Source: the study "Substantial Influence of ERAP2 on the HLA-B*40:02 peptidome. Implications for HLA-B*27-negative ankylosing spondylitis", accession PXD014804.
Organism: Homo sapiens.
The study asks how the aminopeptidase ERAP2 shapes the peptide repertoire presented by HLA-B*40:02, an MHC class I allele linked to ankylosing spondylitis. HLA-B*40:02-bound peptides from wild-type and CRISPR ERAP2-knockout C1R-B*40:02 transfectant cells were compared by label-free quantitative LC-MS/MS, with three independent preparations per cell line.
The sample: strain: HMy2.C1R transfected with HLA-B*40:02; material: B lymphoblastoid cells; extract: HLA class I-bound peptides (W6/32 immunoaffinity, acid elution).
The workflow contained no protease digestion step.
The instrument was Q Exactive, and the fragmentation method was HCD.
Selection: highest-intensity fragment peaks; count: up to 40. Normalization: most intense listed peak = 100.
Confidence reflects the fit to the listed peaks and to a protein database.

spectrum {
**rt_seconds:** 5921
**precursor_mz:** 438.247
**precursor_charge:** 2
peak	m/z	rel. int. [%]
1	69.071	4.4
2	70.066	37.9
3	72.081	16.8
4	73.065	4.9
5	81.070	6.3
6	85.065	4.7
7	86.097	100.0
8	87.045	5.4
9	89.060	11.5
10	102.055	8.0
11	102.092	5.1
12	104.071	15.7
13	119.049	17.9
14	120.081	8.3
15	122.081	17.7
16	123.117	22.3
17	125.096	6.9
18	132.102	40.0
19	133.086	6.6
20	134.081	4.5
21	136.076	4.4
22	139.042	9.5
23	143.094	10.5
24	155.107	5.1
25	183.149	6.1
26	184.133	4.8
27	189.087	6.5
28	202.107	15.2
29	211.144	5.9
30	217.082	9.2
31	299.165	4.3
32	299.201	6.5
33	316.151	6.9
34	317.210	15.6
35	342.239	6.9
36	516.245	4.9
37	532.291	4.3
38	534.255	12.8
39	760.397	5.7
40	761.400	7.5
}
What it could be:
  SEVFAPLL (high)
Elemental formula: C42H66N8O12 | Calculated mass: 874.4800 Da | Source protein: Transcription factor E2F4 (E2F4, Q16254)
Peak annotations:
- 70.066: imm(P)
- 72.081: imm(V)
- 86.097: imm(L/I)
- 102.055: imm(E)
- 120.081: imm(F)
- 132.102: y1
- 183.149: int PL-CO
- 189.087: a2
- 211.144: int PL
- 217.082: b2
- 316.151: b3
- 342.239: y3
- 516.245: b5-H2O
- 534.255: b5